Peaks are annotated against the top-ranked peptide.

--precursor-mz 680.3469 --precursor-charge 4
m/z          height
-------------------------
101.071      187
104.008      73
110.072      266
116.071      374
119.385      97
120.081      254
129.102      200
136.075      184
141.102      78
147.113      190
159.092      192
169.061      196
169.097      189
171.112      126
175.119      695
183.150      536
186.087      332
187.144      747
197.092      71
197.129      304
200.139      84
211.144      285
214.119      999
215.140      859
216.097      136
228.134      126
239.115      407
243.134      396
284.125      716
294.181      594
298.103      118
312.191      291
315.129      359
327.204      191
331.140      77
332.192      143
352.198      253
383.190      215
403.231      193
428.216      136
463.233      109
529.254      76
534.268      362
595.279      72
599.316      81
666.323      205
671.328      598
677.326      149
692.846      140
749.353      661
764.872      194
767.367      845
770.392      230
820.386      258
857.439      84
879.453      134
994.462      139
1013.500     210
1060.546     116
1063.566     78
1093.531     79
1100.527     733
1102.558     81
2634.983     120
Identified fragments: 101.071 is imm. Q, 110.072 is imm. H, 159.092 is imm. W, 175.119 is y1+, 239.115 is b2+, 294.181 is int(TPL-H2O), 312.191 is int(TPL), 315.129 is int(QDA), 331.140 is int(SGW), 352.198 is b3+, 403.231 is y3+, 428.216 is int(LQDA), 463.233 is b4-NH3+, 534.268 is y4+, 595.279 is b5+, 666.323 is b6+, 671.328 is y5+, 749.353 is b7-H2O+, 767.367 is b7+, 770.392 is y6+, 1013.500 is y8+, 1060.546 is b10-H2O+, 1100.527 is y9+
Best candidate: THLQDATPLTLGQEISGWVHMLDR (firm)
Modified residues: none | Explained intensity: 44% | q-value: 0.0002 | From protein: Fumarate hydratase class II (fumC, P07343) | Position in protein: 185-208 | Precursor neutral mass: 2717.358 Da

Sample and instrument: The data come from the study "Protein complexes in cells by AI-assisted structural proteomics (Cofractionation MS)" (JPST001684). This one is from Bacillus subtilis subsp. subtilis str. 168. The sample: strain: 168. Proteolysis was carried out with trypsin. The data come from Q Exactive.